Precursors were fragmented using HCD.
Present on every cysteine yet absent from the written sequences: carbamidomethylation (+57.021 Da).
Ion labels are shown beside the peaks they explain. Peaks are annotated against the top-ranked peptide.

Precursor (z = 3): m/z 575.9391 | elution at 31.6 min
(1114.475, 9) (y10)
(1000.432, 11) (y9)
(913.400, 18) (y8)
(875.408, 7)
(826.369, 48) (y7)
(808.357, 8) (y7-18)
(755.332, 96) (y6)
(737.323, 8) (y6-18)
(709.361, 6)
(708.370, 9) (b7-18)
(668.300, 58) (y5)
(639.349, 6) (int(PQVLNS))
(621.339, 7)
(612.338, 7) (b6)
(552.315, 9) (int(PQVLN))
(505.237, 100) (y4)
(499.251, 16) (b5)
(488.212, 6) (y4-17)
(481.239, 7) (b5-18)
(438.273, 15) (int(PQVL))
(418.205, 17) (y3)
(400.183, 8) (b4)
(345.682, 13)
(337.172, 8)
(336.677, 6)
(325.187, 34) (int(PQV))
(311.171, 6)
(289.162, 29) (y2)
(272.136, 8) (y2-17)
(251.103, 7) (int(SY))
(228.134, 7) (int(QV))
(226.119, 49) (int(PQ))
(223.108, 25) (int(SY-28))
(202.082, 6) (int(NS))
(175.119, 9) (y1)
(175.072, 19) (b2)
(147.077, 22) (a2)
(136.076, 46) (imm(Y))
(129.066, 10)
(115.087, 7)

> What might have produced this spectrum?
SSPQVLNSSASYSENR
Probability: 99%

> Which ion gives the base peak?
The signal at m/z 505.237 is annotated y4: the last 4 residues (SENR), charge 1+.

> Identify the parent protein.
Zinc finger and BTB domain-containing protein 44 (ZBTB44, Q8NCP5), residues 203 to 218.